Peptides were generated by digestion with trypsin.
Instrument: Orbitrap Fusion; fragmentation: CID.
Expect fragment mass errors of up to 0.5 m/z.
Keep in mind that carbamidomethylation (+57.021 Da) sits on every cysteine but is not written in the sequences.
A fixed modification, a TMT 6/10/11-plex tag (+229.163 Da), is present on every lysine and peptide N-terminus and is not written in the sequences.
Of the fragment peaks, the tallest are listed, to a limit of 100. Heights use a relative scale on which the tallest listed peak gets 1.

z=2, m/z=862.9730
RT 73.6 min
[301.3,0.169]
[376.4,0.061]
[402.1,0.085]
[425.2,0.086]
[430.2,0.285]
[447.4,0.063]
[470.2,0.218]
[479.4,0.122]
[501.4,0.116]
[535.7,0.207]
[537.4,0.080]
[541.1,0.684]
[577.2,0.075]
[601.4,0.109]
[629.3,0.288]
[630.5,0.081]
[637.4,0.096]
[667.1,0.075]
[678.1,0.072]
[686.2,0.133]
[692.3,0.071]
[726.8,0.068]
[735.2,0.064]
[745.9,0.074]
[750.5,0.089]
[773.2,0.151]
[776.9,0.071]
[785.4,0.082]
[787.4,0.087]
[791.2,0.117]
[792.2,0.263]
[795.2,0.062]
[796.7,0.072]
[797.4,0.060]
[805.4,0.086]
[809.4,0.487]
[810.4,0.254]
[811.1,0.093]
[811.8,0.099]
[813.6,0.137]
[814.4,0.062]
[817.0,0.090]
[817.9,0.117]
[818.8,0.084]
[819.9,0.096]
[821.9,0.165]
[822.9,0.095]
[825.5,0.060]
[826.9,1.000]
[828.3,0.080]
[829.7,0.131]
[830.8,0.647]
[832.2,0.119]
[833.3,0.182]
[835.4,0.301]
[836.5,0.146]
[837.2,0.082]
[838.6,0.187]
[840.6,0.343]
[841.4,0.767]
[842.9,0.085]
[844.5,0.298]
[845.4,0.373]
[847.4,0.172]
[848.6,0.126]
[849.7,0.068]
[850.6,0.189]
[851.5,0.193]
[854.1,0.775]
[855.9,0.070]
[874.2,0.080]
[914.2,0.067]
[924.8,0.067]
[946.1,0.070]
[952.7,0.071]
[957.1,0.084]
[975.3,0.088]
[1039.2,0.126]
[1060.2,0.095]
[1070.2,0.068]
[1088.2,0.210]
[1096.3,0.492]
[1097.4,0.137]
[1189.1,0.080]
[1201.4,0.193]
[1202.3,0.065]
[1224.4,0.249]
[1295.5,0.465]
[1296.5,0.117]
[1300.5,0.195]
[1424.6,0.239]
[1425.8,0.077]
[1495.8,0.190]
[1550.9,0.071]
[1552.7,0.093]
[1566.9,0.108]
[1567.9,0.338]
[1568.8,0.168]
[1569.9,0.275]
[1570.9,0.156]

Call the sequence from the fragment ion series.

Converting the precursor at m/z 862.9730 (2+) to neutral mass gives 1723.931 Da.

Reading the y ions from the C-terminus, with water plus a proton (19.018) as the start:
y ion 425.2: +406.2 = an unread stretch
y ion 637.4: +212.2 = possibly D + P, or L/I + V
y ion 750.5: +113.1 = L/I
y ion 851.5: +101.0 = T
y ion 1039.2: +187.7 = possibly G + M, or S + T
y ion 1096.3: +57.1 = G
y ion 1224.4: +128.1 = Q
y ion 1295.5: +71.1 = A
y ion 1424.6: +129.1 = E
Between the last y ion and the whole peptide (MH+): 300.3 = A with the terminal +229.16

Starting from a proton (1.007), the b series reads from the N-terminus:
b1 301.3: +300.3 = A with the terminal +229.16
b2 430.2: +128.9 = E
b4 629.3: +199.1 = possibly A + Q
b5 686.2: +56.9 = G
b6 773.2: +87.0 = S
b7 874.2: +101.0 = T
b8 975.3: +101.1 = T
b9 1088.2: +112.9 = L/I
b10 1201.4: +113.2 = L/I
b11 1300.5: +99.1 = V
b13 1550.9: +250.4 = possibly H + L/I, or S + Y
From the last b ion to the whole peptide (MH+ - H2O): 156.0 = R

These steps get as far as AEAQGSTTLLV<gap 250.4>R, leaving the gaps open. Mass does not tell L from I, so L stands for either.

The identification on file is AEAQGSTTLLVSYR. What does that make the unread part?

250.4 = SY (calculated 250.095)
Peptide mass: 1723.931 Da (calculated).

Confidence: high, 99%
Matched peaks: [(301.3, "b1"), (402.1, "a2"), (425.2, "y3"), (430.2, "b2"), (629.3, "b4"), (637.4, "y5"), (686.2, "b5"), (750.5, "y6"), (773.2, "b6"), (833.3, "y7-H2O"), (851.5, "y7"), (854.1, "parent-H2O++"), (874.2, "b7"), (957.1, "b8-H2O"), (975.3, "b8"), (1039.2, "y9"), (1070.2, "b9-H2O"), (1088.2, "b9"), (1096.3, "y10"), (1097.4, "y10 M+1"), (1201.4, "b10"), (1202.3, "b10 M+1"), (1224.4, "y11"), (1295.5, "y12"), (1296.5, "y12 M+1"), (1300.5, "b11"), (1424.6, "y13"), (1425.8, "y13 M+1"), (1550.9, "b13")]